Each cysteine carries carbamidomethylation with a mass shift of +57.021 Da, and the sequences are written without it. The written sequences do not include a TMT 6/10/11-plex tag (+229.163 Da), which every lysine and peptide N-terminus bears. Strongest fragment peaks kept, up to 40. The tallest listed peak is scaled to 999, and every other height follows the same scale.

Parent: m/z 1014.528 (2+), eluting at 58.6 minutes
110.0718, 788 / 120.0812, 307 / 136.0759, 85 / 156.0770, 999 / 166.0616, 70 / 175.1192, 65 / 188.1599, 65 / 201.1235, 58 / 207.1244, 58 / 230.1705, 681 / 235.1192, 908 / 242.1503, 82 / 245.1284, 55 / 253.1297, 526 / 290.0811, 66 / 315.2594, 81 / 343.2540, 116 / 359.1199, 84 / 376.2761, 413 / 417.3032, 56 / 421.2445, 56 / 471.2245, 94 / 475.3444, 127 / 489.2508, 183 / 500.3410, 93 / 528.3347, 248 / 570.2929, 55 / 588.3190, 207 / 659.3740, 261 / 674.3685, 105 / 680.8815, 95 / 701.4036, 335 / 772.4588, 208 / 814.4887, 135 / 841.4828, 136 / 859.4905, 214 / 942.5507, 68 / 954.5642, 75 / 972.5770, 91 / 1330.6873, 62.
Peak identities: 156.0770 y1, 253.1297 y2, 343.2540 b1, 528.3347 b3, 659.3740 b4, 772.4588 b5, 859.4905 b6, 972.5770 b7, 1330.6873 b10, 235.1192 y2-18, 841.4828 b6-18, 954.5642 b7-18, 315.2594 a1, 500.3410 a3, 201.1235 internal LS, 242.1503 internal IQ, 359.1199 internal QDD, 110.0718 immonium H, 120.0812 immonium F, 230.1705 intact tag
Call: LGQMLSIQDDAFINPH (99%)
Formula: C87[13C]4H143N22[15N]O27S
Intensity explained: 72%
Taxon: Mus musculus
Precursor neutral mass: 2027.041 Da
Order not shown by the fragments: G2-Q3, Q8-D10, A11-N14

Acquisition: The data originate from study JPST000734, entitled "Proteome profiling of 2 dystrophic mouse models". The sample was obtained from Mus musculus. Sample details: strain: C57BL/6 background; material: tibialis anterior muscle; health: mixed: healthy and Duchenne muscular dystrophy models; time: 16 weeks of age; multiplexed genotypes: wild type, mdx, mdx52 (3 mice each); fraction: IEF fraction 26. Digestion enzyme: trypsin. Run on Q Exactive, fragmented with HCD.